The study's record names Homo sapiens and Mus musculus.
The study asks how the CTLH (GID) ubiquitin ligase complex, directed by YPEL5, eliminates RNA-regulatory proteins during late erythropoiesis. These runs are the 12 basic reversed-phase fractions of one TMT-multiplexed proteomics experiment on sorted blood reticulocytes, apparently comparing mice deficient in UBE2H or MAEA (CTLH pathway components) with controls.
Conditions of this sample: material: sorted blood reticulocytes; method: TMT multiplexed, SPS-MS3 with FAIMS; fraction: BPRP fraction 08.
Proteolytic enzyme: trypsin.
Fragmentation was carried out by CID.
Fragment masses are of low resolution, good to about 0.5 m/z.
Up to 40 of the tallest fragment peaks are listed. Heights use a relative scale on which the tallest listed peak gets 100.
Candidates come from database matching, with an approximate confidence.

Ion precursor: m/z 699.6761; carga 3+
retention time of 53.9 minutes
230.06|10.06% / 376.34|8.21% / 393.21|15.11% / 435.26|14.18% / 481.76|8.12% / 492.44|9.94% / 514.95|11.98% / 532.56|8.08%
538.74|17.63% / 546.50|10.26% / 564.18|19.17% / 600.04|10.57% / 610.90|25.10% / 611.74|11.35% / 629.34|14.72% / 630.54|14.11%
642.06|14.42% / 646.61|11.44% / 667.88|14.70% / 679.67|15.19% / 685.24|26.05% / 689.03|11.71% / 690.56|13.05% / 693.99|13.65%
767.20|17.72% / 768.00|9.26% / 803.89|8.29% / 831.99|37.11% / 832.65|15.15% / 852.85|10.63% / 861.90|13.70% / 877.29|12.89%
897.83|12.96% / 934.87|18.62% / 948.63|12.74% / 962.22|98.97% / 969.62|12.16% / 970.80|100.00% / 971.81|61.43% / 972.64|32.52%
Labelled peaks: no assignments
Peptide candidates: not identified
Precursor neutral mass: 2096.006 Da